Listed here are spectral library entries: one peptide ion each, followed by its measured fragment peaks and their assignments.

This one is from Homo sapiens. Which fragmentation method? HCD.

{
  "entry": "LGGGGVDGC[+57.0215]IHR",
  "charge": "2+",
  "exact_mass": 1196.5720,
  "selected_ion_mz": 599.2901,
  "mass_to_charge": [101.07, 102.06, 110.07, 112.09, 115.09, 116.07, 120.08, 129.10, 130.09, 133.04, 136.08, 143.12, 147.11, 155.08, 156.08, 157.10, 157.13, 158.09, 166.06, 169.10, 171.11, 172.07, 173.13, 175.12, 178.05, 183.11, 185.13, 197.10, 197.13, 200.14, 223.16, 225.10, 228.13, 229.09, 230.11, 234.12, 240.13, 242.15, 243.15, 244.17, 245.12, 251.15, 256.20, 257.16, 258.15, 283.14, 284.20, 287.13, 300.17, 312.18, 314.18, 317.15, 327.20, 328.16, 342.18, 363.18, 365.18, 371.23, 379.17, 413.25, 425.26, 436.19, 457.22, 485.73, 489.24, 513.26, 514.24, 534.27, 536.26, 537.27, 539.29, 542.75, 545.78, 556.25, 556.33, 582.30, 585.29, 590.28, 592.30, 642.31, 697.31, 704.33, 739.33, 740.32, 741.33, 757.34, 770.33, 804.37, 805.37, 806.37, 856.41, 870.41, 913.43, 944.36, 970.45, 982.45, 1026.50, 1027.48, 1084.49, 1204.48],
  "ab": [15, 6, 56, 9, 5, 5, 12, 88, 17, 7, 30, 50, 24, 9, 5, 6, 21, 11, 17, 5, 25, 6, 7, 65, 7, 6, 12, 6, 6, 8, 6, 8, 25, 16, 24, 7, 9, 9, 9, 17, 9, 13, 10, 7, 6, 5, 10, 5, 18, 24, 12, 13, 5, 10, 5, 9, 6, 6, 7, 11, 9, 5, 8, 10, 8, 9, 13, 37, 7, 5, 5, 18, 6, 18, 40, 16, 8, 5, 5, 68, 5, 5, 6, 6, 5, 100, 9, 5, 9, 10, 16, 10, 20, 5, 16, 6, 10, 32, 50, 13],
  "annotation": ["", "", "immonium H", "immonium R-NH3", "", "", "", "internal-GV-CO", "", "immonium C(cam)", "", "a(2)", "", "", "", "internal-GV", "", "y(1)-NH3", "", "", "b(2)", "internal-GGG", "", "y(1)", "", "", "", "", "", "a(3)", "internal-IH-CO", "", "b(3)", "internal-GGGG", "", "", "", "", "", "", "", "internal-IH", "", "", "", "", "", "", "", "y(2)", "a(5)", "", "", "", "b(5)", "", "", "", "y(6)^2", "", "y(3)", "", "y(8)^2", "y(9)^2", "", "", "y(10)^2", "", "", "", "", "y(11)^2", "", "", "", "", "y(4)", "p-H2O^2", "", "y(5)", "", "", "y(6)-H2O", "y(6)-NH3", "", "y(6)", "", "", "", "", "y(7)", "", "y(8)", "", "y(9)", "", "", "y(10)", "y(11)", ""]
}
Assignment confidence: 90%

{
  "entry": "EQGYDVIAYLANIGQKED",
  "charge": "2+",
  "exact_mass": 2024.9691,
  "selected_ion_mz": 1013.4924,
  "mass_to_charge": [102.06, 120.08, 129.07, 129.10, 136.08, 147.08, 175.12, 186.09, 193.10, 212.10, 223.20, 228.14, 240.10, 240.13, 241.08, 258.11, 271.14, 295.13, 297.12, 299.17, 303.18, 314.18, 315.13, 336.12, 348.19, 386.30, 391.18, 392.29, 399.20, 402.25, 404.32, 408.29, 410.31, 415.16, 422.33, 425.21, 426.30, 428.32, 432.19, 435.19, 443.23, 444.31, 446.33, 447.15, 460.19, 460.31, 462.32, 464.18, 464.34, 470.24, 501.32, 518.23, 519.24, 529.21, 546.22, 547.41, 558.18, 559.36, 575.21, 575.33, 576.27, 577.26, 577.37, 583.32, 593.36, 595.38, 602.36, 609.35, 611.37, 613.39, 627.37, 629.34, 631.40, 646.36, 664.29, 666.30, 674.28, 689.35, 692.29, 769.40, 787.36, 803.39, 858.40, 874.43, 875.45, 987.52, 1088.58, 1150.57, 1152.54, 1189.61, 1190.59, 1204.58, 1205.57, 1221.62, 1334.70, 1417.74, 1433.75, 1548.79, 1549.80, 1769.86],
  "ab": [13, 17, 44, 73, 58, 20, 30, 21, 17, 13, 11, 12, 68, 16, 11, 30, 10, 22, 63, 24, 17, 14, 22, 68, 11, 17, 48, 32, 22, 15, 11, 28, 62, 17, 17, 10, 43, 72, 40, 17, 19, 17, 86, 19, 27, 17, 11, 11, 31, 61, 12, 10, 15, 12, 14, 10, 23, 16, 100, 17, 64, 14, 53, 26, 26, 36, 12, 11, 14, 32, 26, 14, 19, 13, 12, 15, 41, 33, 11, 11, 19, 40, 14, 53, 26, 35, 12, 49, 11, 13, 12, 15, 11, 78, 56, 12, 11, 16, 17, 11],
  "annotation": ["a(1)", "", "", "", "immonium Y", "", "", "", "", "", "", "", "b(2)-H2O", "", "b(2)-NH3", "b(2)", "", "", "b(3)-H2O", "internal-LAN", "", "internal-GQK", "b(3)", "internal-GYD", "internal-IAY", "", "y(3)", "", "", "", "", "", "", "", "", "", "", "", "", "internal-GYDV", "internal-GQKE", "", "", "", "b(4)-H2O", "", "", "internal-QGYD", "", "", "", "", "y(4)", "", "", "", "", "", "b(5)-H2O", "", "y(5)", "", "", "", "", "", "", "", "", "", "", "", "", "", "a(6)", "", "b(6)-H2O", "y(6)", "b(6)", "", "b(7)-H2O", "y(7)", "b(8)-H2O", "y(8)", "", "y(9)", "", "y(10)", "b(10)", "", "", "y(11)-NH3", "b(11)-H2O", "y(11)", "y(12)", "", "y(13)", "y(14)", "y(14) iso1", ""]
}
Assignment confidence: 99%